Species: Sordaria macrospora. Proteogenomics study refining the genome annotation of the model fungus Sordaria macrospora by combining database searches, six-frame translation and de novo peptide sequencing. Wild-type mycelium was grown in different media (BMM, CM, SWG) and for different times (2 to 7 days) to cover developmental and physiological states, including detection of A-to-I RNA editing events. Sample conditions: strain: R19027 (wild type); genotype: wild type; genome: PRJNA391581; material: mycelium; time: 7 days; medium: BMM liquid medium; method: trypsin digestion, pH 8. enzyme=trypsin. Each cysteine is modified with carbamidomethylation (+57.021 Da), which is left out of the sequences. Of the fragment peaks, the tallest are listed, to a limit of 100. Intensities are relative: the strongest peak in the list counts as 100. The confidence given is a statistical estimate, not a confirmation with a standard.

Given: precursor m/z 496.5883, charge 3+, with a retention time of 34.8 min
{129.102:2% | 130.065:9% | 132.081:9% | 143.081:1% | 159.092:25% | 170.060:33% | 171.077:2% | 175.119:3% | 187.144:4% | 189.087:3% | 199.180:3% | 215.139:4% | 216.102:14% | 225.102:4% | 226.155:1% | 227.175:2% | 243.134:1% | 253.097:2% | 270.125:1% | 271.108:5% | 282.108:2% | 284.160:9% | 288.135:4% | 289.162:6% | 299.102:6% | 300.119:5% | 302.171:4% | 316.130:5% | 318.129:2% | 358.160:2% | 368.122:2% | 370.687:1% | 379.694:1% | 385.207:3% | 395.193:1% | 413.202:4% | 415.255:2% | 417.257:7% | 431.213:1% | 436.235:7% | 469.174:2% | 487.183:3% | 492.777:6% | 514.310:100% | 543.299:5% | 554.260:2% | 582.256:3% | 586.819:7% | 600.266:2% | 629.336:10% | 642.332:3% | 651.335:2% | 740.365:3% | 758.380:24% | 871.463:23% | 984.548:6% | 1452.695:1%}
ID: WESTLLEDPKNR
Posterior probability: 0.99
Modifications: none
Error: +1.0 ppm
Bonds covered: 11 of 11
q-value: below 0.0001
Protein's organism: Sordaria macrospora
Precursor neutral mass: 1486.743 Da
Peak labels: 175.119 -> y1, 289.162 -> y2, 417.257 -> y3, 514.310 -> y4, 629.336 -> y5, 758.380 -> y6, 379.694 -> y6++, 871.463 -> y7, 436.235 -> y7++, 984.548 -> y8, 492.777 -> y8++, 543.299 -> y9++, 586.819 -> y10++, 651.335 -> y11++, 316.130 -> b2, 740.365 -> y6-H2O, 370.687 -> y6-H2O++, 642.332 -> y11-H2O++, 288.135 -> a2, 171.077 -> ST-H2O internal, 187.144 -> TL-CO internal, 189.087 -> ST internal, 199.180 -> LL-CO internal, 215.139 -> TL internal, 226.155 -> PK internal, 227.175 -> LL internal, 243.134 -> LE internal, 284.160 -> STL-H2O internal, 300.119 -> EST-H2O internal, 302.171 -> STL internal, 318.129 -> EST internal, 358.160 -> LED internal, 415.255 -> STLL internal, 431.213 -> ESTL internal, 159.092 -> immonium W